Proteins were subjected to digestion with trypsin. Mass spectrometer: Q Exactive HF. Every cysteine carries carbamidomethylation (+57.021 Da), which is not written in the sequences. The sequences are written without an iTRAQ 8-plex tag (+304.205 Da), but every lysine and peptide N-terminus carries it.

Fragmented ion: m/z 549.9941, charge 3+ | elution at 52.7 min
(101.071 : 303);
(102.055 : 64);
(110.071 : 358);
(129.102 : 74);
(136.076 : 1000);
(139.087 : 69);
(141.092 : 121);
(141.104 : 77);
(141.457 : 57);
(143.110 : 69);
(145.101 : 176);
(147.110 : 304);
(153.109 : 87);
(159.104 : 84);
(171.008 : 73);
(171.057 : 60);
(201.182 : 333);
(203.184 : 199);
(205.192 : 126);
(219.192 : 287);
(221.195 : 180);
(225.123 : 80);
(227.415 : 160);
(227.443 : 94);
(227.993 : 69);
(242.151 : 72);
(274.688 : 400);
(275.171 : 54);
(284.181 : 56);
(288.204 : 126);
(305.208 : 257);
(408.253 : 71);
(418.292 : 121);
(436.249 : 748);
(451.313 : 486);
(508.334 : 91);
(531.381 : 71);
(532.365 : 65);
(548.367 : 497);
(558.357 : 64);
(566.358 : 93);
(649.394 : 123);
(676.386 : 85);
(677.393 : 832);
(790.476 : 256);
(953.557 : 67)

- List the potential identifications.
  MIQIYFPK, probability 99%

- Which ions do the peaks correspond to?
    101.071 imm Q
  136.076 imm Y
  242.151 internal-IQ
  274.688 y2 2+
  408.253 a1
  436.249 b1
  451.313 y1
  548.367 y2
  649.394 a3
  677.393 b3
  790.476 b4

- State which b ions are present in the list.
  b1, b3 and b4.